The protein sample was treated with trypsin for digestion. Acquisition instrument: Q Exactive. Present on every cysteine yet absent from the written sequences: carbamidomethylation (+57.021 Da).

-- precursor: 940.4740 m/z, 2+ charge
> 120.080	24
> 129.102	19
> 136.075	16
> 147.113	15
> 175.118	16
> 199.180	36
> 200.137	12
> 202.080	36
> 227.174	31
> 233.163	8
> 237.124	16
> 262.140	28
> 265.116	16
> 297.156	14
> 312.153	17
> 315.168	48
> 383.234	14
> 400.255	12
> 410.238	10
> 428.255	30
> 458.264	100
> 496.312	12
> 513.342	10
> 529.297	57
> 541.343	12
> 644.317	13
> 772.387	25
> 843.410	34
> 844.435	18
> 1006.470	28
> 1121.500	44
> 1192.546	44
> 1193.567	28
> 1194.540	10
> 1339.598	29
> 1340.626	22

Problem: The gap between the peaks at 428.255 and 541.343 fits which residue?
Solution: That is a gap of 113.088, so it matches leucine or isoleucine (L/I) (residue mass 113.084).

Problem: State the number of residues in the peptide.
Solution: Residues: 18.

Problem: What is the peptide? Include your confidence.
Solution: LLSNLFAN(+0.98)YAGADAPVDK
ID confidence: 99%

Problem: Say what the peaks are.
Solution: {"120.08": "immonium F", "129.10": "y1-H2O", "136.08": "immonium Y", "147.11": "y1", "199.18": "a2", "202.08": "int(SN)", "227.17": "b2", "262.14": "y2", "297.16": "int(LSN-H2O)", "312.15": "int(PVD)", "315.17": "int(LSN)", "400.26": "a4", "410.24": "b4-H2O", "428.26": "b4", "458.26": "y4", "513.34": "a5", "529.30": "y5", "541.34": "b5", "644.32": "y6", "772.39": "y8", "843.41": "y9", "1006.47": "y10", "1121.50": "y11", "1192.55": "y12", "1339.60": "y13"}

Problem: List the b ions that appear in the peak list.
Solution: b2, b4 and b5.

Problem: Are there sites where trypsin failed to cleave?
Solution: None present.